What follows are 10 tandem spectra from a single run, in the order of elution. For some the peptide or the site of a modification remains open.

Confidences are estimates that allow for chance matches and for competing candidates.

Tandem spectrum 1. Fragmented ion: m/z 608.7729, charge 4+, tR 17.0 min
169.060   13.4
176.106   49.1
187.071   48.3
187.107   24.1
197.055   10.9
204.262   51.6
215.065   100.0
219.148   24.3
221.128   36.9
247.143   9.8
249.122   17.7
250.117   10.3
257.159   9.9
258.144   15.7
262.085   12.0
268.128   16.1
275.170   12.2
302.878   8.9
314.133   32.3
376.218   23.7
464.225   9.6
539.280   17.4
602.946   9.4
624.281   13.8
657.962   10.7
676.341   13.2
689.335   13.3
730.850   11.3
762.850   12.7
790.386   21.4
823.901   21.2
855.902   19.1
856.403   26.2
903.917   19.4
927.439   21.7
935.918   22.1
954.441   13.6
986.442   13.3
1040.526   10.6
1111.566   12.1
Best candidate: [Acetyl]-GDVFTC[Carbamidomethyl]SVM[Oxidation]HEALHNHYTQK
Probability correct: 0.85
Ion assignments:
169.060   13.4 <unassigned>
176.106   49.1 <unassigned>
187.071   48.3 <a2+>
187.107   24.1 <internal-SV>
197.055   10.9 <b2-H2O+>
204.262   51.6 <unassigned>
215.065   100.0 <b2+>
219.148   24.3 <internal-VF-CO>
221.128   36.9 <internal-FT-CO>
247.143   9.8 <internal-VF>
249.122   17.7 <internal-FT>
250.117   10.3 <unassigned>
257.159   9.9 <y2-H2O+>
258.144   15.7 <y2-NH3+>
262.085   12.0 <internal-TC[Carbamidomethyl]>
268.128   16.1 <unassigned>
275.170   12.2 <y2+>
302.878   8.9 <unassigned>
314.133   32.3 <b3+>
376.218   23.7 <y3+>
464.225   9.6 <y7++>
539.280   17.4 <y4+>
602.946   9.4 <unassigned>
624.281   13.8 <y15+++>
657.962   10.7 <y16+++>
676.341   13.2 <y5+>
689.335   13.3 <y11++>
730.850   11.3 <y12-CH4SO++>
762.850   12.7 <y12++>
790.386   21.4 <y6+>
823.901   21.2 <y14-CH4SO++>
855.902   19.1 <y14++>
856.403   26.2 <y14++ 13C>
903.917   19.4 <y15-CH4SO++>
927.439   21.7 <y7+>
935.918   22.1 <y15++>
954.441   13.6 <y16-CH4SO++>
986.442   13.3 <y16++>
1040.526   10.6 <y8+>
1111.566   12.1 <y9+>

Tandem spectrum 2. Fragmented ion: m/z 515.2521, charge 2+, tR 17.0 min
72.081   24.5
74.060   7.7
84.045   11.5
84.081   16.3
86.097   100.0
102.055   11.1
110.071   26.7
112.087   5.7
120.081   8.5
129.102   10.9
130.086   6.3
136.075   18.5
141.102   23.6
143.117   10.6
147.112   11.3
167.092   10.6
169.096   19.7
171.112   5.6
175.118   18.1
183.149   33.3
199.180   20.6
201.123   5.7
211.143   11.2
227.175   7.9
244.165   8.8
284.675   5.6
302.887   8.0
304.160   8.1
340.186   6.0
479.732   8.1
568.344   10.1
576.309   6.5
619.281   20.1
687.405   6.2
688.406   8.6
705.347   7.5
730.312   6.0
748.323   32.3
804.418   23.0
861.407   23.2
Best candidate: APIQ[Deamidated]WEER
Probability correct: 0.99
Ion assignments:
72.081   24.5 <unassigned>
74.060   7.7 <unassigned>
84.045   11.5 <immonium E-H2O>
84.081   16.3 <unassigned>
86.097   100.0 <immonium L/I>
102.055   11.1 <immonium E>
110.071   26.7 <unassigned>
112.087   5.7 <immonium R-NH3>
120.081   8.5 <unassigned>
129.102   10.9 <unassigned>
130.086   6.3 <unassigned>
136.075   18.5 <unassigned>
141.102   23.6 <a2+>
143.117   10.6 <unassigned>
147.112   11.3 <unassigned>
167.092   10.6 <unassigned>
169.096   19.7 <b2+>
171.112   5.6 <unassigned>
175.118   18.1 <y1+>
183.149   33.3 <internal-PI-CO>
199.180   20.6 <unassigned>
201.123   5.7 <unassigned>
211.143   11.2 <internal-PI>
227.175   7.9 <unassigned>
244.165   8.8 <unassigned>
284.675   5.6 <unassigned>
302.887   8.0 <unassigned>
304.160   8.1 <y2+>
340.186   6.0 <internal-PIQ[Deamidated]>
479.732   8.1 <y7++>
568.344   10.1 <unassigned>
576.309   6.5 <unassigned>
619.281   20.1 <y4+>
687.405   6.2 <unassigned>
688.406   8.6 <unassigned>
705.347   7.5 <unassigned>
730.312   6.0 <y5-H2O+>
748.323   32.3 <y5+>
804.418   23.0 <unassigned>
861.407   23.2 <y6+>

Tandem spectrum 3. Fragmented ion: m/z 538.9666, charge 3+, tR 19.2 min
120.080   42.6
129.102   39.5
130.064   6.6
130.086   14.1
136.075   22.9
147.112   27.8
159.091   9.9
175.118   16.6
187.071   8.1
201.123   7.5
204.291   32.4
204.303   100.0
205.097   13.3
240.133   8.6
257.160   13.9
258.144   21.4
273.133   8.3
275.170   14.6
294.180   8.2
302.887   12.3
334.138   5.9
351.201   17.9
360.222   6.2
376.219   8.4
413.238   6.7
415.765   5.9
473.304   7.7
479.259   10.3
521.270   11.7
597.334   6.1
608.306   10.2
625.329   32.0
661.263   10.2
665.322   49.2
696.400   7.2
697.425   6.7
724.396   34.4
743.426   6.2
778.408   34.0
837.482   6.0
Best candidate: VPK[Carbamidomethyl]ENVLIGEGAGFK
Probability correct: 0.70
Ion assignments:
120.080   42.6 <immonium F>
129.102   39.5 <y1-H2O+>
130.064   6.6 <unassigned>
130.086   14.1 <y1-NH3+>
136.075   22.9 <unassigned>
147.112   27.8 <y1+>
159.091   9.9 <unassigned>
175.118   16.6 <unassigned>
187.071   8.1 <internal-GE>
201.123   7.5 <unassigned>
204.291   32.4 <unassigned>
204.303   100.0 <unassigned>
205.097   13.3 <internal-GF>
240.133   8.6 <y5++>
257.160   13.9 <unassigned>
258.144   21.4 <unassigned>
273.133   8.3 <unassigned>
275.170   14.6 <unassigned>
294.180   8.2 <y2+>
302.887   12.3 <unassigned>
334.138   5.9 <unassigned>
351.201   17.9 <y3+>
360.222   6.2 <unassigned>
376.219   8.4 <unassigned>
413.238   6.7 <internal-LIGE>
415.765   5.9 <unassigned>
473.304   7.7 <unassigned>
479.259   10.3 <y5+>
521.270   11.7 <unassigned>
597.334   6.1 <b11++>
608.306   10.2 <y6+>
625.329   32.0 <b5+>
661.263   10.2 <unassigned>
665.322   49.2 <y7+>
696.400   7.2 <a6+>
697.425   6.7 <unassigned>
724.396   34.4 <b6+>
743.426   6.2 <unassigned>
778.408   34.0 <y8+>
837.482   6.0 <b7+>

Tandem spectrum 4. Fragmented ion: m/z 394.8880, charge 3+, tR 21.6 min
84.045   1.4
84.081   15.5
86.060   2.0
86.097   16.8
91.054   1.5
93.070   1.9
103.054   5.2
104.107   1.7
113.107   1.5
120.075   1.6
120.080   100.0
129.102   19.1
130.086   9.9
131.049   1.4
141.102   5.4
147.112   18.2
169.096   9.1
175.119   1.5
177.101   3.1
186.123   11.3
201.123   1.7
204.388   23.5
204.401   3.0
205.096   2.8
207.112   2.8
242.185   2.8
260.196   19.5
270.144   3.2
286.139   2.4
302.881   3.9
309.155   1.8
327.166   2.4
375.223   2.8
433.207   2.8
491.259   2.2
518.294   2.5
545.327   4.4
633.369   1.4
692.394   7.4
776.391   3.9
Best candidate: FGTK[Carbamidomethyl]FGLDLK
Probability correct: 0.75
Ion assignments:
84.045   1.4 <unassigned>
84.081   15.5 <immonium K-NH3>
86.060   2.0 <unassigned>
86.097   16.8 <immonium L/I>
91.054   1.5 <unassigned>
93.070   1.9 <unassigned>
103.054   5.2 <unassigned>
104.107   1.7 <unassigned>
113.107   1.5 <unassigned>
120.075   1.6 <unassigned>
120.080   100.0 <immonium F>
129.102   19.1 <y1-H2O+>
130.086   9.9 <y1-NH3+>
131.049   1.4 <unassigned>
141.102   5.4 <unassigned>
147.112   18.2 <y1+>
169.096   9.1 <unassigned>
175.119   1.5 <unassigned>
177.101   3.1 <a2+>
186.123   11.3 <unassigned>
201.123   1.7 <unassigned>
204.388   23.5 <unassigned>
204.401   3.0 <unassigned>
205.096   2.8 <b2+>
207.112   2.8 <unassigned>
242.185   2.8 <y2-H2O+>
260.196   19.5 <y2+>
270.144   3.2 <unassigned>
286.139   2.4 <internal-GLD>
302.881   3.9 <unassigned>
309.155   1.8 <unassigned>
327.166   2.4 <unassigned>
375.223   2.8 <y3+>
433.207   2.8 <internal-FGLD>
491.259   2.2 <b4+>
518.294   2.5 <y9++>
545.327   4.4 <y5+>
633.369   1.4 <unassigned>
692.394   7.4 <y6+>
776.391   3.9 <unassigned>

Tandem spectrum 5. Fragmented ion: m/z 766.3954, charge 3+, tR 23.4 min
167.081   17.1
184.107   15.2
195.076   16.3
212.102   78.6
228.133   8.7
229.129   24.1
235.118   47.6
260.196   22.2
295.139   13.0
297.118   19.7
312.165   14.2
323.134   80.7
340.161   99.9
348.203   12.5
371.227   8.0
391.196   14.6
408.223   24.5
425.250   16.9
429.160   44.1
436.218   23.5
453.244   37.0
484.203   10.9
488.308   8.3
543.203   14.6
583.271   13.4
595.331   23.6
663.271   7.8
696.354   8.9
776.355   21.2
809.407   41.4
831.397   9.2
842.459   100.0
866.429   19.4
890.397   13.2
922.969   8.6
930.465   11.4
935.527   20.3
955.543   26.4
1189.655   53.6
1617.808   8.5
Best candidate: [Delta:H(2)C(2)]-QGQIINPSEDPHLPQEEVLK
Probability correct: 0.85
Ion assignments:
167.081   17.1 <unassigned>
184.107   15.2 <a2+>
195.076   16.3 <b2-NH3+>
212.102   78.6 <b2+>
228.133   8.7 <internal-IN>
229.129   24.1 <unassigned>
235.118   47.6 <internal-PH>
260.196   22.2 <y2+>
295.139   13.0 <unassigned>
297.118   19.7 <unassigned>
312.165   14.2 <a3+>
323.134   80.7 <b3-NH3+>
340.161   99.9 <b3+>
348.203   12.5 <internal-PHL>
371.227   8.0 <unassigned>
391.196   14.6 <unassigned>
408.223   24.5 <unassigned>
425.250   16.9 <a4+>
429.160   44.1 <internal-PSED>
436.218   23.5 <b4-NH3+>
453.244   37.0 <b4+>
484.203   10.9 <internal-PQEE>
488.308   8.3 <y4+>
543.203   14.6 <unassigned>
583.271   13.4 <internal-PQEEV>
595.331   23.6 <y10++>
663.271   7.8 <internal-PSEDPH>
696.354   8.9 <internal-PQEEVL>
776.355   21.2 <unassigned>
809.407   41.4 <y14++>
831.397   9.2 <unassigned>
842.459   100.0 <y7+>
866.429   19.4 <y15++>
890.397   13.2 <unassigned>
922.969   8.6 <y16++>
930.465   11.4 <unassigned>
935.527   20.3 <unassigned>
955.543   26.4 <y8+>
1189.655   53.6 <y10+>
1617.808   8.5 <y14+>

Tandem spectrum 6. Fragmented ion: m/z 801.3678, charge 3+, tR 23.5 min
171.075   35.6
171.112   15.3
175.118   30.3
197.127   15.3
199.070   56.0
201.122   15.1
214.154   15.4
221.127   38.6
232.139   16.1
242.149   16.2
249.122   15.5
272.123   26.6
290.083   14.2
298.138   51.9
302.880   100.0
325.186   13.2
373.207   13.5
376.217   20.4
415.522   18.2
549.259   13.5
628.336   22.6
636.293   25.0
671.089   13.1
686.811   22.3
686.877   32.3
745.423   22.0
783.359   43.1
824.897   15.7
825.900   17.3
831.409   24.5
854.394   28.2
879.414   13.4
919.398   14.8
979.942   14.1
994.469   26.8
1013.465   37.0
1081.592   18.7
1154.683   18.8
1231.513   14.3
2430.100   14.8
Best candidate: QLIEPVQYDEQGM[Oxidation]AFSTSEGR isolated at M+1
Probability correct: 0.85
Ion assignments:
171.075   35.6 <unassigned>
171.112   15.3 <unassigned>
175.118   30.3 <y1+>
197.127   15.3 <unassigned>
199.070   56.0 <unassigned>
201.122   15.1 <unassigned>
214.154   15.4 <a2+>
221.127   38.6 <unassigned>
232.139   16.1 <y2+>
242.149   16.2 <b2+>
249.122   15.5 <unassigned>
272.123   26.6 <unassigned>
290.083   14.2 <unassigned>
298.138   51.9 <unassigned>
302.880   100.0 <unassigned>
325.186   13.2 <unassigned>
373.207   13.5 <unassigned>
376.217   20.4 <unassigned>
415.522   18.2 <unassigned>
549.259   13.5 <y5+>
628.336   22.6 <unassigned>
636.293   25.0 <y6+>
671.089   13.1 <unassigned>
686.811   22.3 <unassigned>
686.877   32.3 <unassigned>
745.423   22.0 <unassigned>
783.359   43.1 <y7+>
824.897   15.7 <unassigned>
825.900   17.3 <unassigned>
831.409   24.5 <unassigned>
854.394   28.2 <y8+>
879.414   13.4 <unassigned>
919.398   14.8 <unassigned>
979.942   14.1 <unassigned>
994.469   26.8 <unassigned>
1013.465   37.0 <unassigned>
1081.592   18.7 <unassigned>
1154.683   18.8 <unassigned>
1231.513   14.3 <unassigned>
2430.100   14.8 <unassigned>

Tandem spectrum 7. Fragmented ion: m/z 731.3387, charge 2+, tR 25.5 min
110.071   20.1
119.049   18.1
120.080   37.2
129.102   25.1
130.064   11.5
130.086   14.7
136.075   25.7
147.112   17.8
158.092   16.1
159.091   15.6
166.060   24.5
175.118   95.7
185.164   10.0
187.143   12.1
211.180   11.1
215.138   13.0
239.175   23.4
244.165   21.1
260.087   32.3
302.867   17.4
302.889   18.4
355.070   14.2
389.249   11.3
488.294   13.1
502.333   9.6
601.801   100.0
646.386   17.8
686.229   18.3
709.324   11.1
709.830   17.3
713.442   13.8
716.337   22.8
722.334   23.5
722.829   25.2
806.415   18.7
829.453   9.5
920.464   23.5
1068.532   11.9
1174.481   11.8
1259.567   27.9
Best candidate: unassigned

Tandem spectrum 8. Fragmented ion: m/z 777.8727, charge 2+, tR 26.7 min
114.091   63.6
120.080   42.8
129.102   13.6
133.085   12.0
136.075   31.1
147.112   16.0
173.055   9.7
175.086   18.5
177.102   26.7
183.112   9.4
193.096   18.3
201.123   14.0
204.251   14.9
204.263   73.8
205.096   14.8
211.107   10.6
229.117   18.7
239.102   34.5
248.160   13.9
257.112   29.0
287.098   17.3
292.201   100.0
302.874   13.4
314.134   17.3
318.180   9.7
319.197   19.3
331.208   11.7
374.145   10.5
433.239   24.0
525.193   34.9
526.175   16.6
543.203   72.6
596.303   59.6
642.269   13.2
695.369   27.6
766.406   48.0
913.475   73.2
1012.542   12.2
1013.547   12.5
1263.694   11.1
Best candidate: [Acetyl]-VDGNDVFAVYNATK
Probability correct: 0.80
Ion assignments:
114.091   63.6 <a1+>
120.080   42.8 <immonium F>
129.102   13.6 <y1-H2O+>
133.085   12.0 <unassigned>
136.075   31.1 <immonium Y>
147.112   16.0 <y1+>
173.055   9.7 <internal-DG>
175.086   18.5 <unassigned>
177.102   26.7 <unassigned>
183.112   9.4 <unassigned>
193.096   18.3 <unassigned>
201.123   14.0 <unassigned>
204.251   14.9 <unassigned>
204.263   73.8 <unassigned>
205.096   14.8 <unassigned>
211.107   10.6 <unassigned>
229.117   18.7 <a2+>
239.102   34.5 <b2-H2O+>
248.160   13.9 <y2+>
257.112   29.0 <b2+>
287.098   17.3 <internal-DGN>
292.201   100.0 <unassigned>
302.874   13.4 <unassigned>
314.134   17.3 <b3+>
318.180   9.7 <internal-VFA>
319.197   19.3 <y3+>
331.208   11.7 <unassigned>
374.145   10.5 <unassigned>
433.239   24.0 <y4+>
525.193   34.9 <b5-H2O+>
526.175   16.6 <b5-NH3+>
543.203   72.6 <b5+>
596.303   59.6 <y5+>
642.269   13.2 <b6+>
695.369   27.6 <y6+>
766.406   48.0 <y7+>
913.475   73.2 <y8+>
1012.542   12.2 <y9+>
1013.547   12.5 <y9+ 13C>
1263.694   11.1 <unassigned>

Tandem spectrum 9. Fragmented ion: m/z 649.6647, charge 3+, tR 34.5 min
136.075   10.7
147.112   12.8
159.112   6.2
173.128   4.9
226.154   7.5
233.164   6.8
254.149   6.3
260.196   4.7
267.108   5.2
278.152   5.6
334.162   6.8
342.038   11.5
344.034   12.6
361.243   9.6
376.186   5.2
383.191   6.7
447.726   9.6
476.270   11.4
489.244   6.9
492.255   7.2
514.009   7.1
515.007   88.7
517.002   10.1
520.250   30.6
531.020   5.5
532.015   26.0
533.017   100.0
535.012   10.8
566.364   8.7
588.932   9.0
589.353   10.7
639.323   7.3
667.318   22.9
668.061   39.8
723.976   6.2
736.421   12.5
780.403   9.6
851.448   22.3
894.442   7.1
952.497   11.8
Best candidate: [Delta:H(2)C(2)]-LNEHFLNTTDFLDTIK
Probability correct: 0.90
Ion assignments:
136.075   10.7 <unassigned>
147.112   12.8 <y1+>
159.112   6.2 <unassigned>
173.128   4.9 <unassigned>
226.154   7.5 <a2+>
233.164   6.8 <unassigned>
254.149   6.3 <b2+>
260.196   4.7 <y2+>
267.108   5.2 <unassigned>
278.152   5.6 <unassigned>
334.162   6.8 <b5++>
342.038   11.5 <unassigned>
344.034   12.6 <unassigned>
361.243   9.6 <y3+>
376.186   5.2 <internal-DFL>
383.191   6.7 <b3+>
447.726   9.6 <b7++>
476.270   11.4 <y4+>
489.244   6.9 <b8-H2O++>
492.255   7.2 <a4+>
514.009   7.1 <unassigned>
515.007   88.7 <unassigned>
517.002   10.1 <unassigned>
520.250   30.6 <b4+>
531.020   5.5 <unassigned>
532.015   26.0 <unassigned>
533.017   100.0 <unassigned>
535.012   10.8 <unassigned>
566.364   8.7 <unassigned>
588.932   9.0 <unassigned>
589.353   10.7 <y5+>
639.323   7.3 <a5+>
667.318   22.9 <b5+>
668.061   39.8 <unassigned>
723.976   6.2 <unassigned>
736.421   12.5 <y6+>
780.403   9.6 <b6+>
851.448   22.3 <y7+>
894.442   7.1 <b7+>
952.497   11.8 <y8+>

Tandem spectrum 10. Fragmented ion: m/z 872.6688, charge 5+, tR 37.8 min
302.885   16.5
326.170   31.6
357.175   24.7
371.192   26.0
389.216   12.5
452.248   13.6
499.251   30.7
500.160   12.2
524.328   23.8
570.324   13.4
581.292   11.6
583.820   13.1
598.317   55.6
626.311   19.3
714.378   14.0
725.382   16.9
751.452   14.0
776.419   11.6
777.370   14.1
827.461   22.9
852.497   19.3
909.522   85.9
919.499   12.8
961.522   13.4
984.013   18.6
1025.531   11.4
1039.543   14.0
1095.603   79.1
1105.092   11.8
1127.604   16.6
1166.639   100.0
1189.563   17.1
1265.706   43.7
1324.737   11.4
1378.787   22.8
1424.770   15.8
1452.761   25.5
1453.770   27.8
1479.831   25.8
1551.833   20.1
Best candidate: AAVEQVPVEPYKIPLSQAEVIQEGSDVTLVAWGTQVHVIR isolated at M+3
Probability correct: 0.60
Not ruled out: AAVEQVPVEPYKIPLSQAEVIQ[Deamidated]EGSDVTLVAWGTQVHVIR isolated at M+2 0.25
Ion assignments under the best match:
302.885   16.5 <unassigned>
326.170   31.6 <internal-PVE>
357.175   24.7 <internal-VEQ>
371.192   26.0 <b4+>
389.216   12.5 <internal-PYK>
452.248   13.6 <unassigned>
499.251   30.7 <b5+>
500.160   12.2 <unassigned>
524.328   23.8 <y4+>
570.324   13.4 <a6+>
581.292   11.6 <b6-NH3+>
583.820   13.1 <y10++>
598.317   55.6 <b6+>
626.311   19.3 <internal-PLSQAE>
714.378   14.0 <internal-PVEPYK>
725.382   16.9 <unassigned>
751.452   14.0 <y6+>
776.419   11.6 <b8-H2O+>
777.370   14.1 <unassigned>
827.461   22.9 <unassigned>
852.497   19.3 <y7+>
909.522   85.9 <y8+>
919.499   12.8 <y17++>
961.522   13.4 <unassigned>
984.013   18.6 <y18++>
1025.531   11.4 <b19++>
1039.543   14.0 <y19-NH3++>
1095.603   79.1 <y9+>
1105.092   11.8 <unassigned>
1127.604   16.6 <unassigned>
1166.639   100.0 <y10+>
1189.563   17.1 <unassigned>
1265.706   43.7 <y11+>
1324.737   11.4 <unassigned>
1378.787   22.8 <y12+>
1424.770   15.8 <b13+>
1452.761   25.5 <unassigned>
1453.770   27.8 <unassigned>
1479.831   25.8 <y13+>
1551.833   20.1 <unassigned>

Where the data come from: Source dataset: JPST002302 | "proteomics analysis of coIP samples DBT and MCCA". This sample is of Mus musculus origin. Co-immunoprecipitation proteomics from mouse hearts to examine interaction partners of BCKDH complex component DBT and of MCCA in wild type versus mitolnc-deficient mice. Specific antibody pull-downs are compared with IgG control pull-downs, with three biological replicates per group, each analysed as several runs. Experimental condition: treatment: anti-DBT antibody pull-down. Enzyme used for proteolysis: trypsin. Instrument and fragmentation method: Q Exactive, HCD.